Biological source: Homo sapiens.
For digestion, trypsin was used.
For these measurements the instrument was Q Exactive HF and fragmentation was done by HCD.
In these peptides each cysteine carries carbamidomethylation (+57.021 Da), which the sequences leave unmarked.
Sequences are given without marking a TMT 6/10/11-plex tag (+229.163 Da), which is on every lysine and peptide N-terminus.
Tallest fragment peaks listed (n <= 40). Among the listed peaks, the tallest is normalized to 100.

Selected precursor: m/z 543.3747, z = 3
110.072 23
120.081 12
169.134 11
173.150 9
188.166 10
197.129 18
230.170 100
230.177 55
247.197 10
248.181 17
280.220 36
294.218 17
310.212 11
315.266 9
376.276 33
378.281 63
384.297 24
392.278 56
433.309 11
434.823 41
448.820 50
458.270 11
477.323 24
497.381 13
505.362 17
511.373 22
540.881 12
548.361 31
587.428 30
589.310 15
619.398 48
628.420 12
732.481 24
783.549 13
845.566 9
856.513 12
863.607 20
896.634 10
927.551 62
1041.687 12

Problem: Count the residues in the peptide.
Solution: 9 amino acid residues.

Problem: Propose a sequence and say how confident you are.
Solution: KPVIIAATK
Assignment confidence: very strong, 99%
Runners-up: n/a

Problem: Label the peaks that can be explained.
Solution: 230.17 [tag ion], 294.22 [b(1) 2+], 310.21 [internal-PVI], 376.28 [y(1)], 392.28 [b(3) 2+], 448.82 [b(4) 2+], 477.32 [y(2)], 505.36 [b(5) 2+], 540.88 [b(6) 2+], 548.36 [y(3)], 587.43 [b(1)], 619.40 [y(4)], 732.48 [y(5)], 783.55 [b(3)], 845.57 [y(6)], 896.63 [b(4)], 1041.69 [y(8)]

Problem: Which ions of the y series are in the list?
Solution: y1, y2, y3, y4, y5, y6 and y8.

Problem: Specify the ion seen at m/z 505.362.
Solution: Ion: b(5) 2+. m/z: 505.362. Corresponds to the first 5 residues (KPVII), charge 2+.

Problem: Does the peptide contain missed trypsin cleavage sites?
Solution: There are none.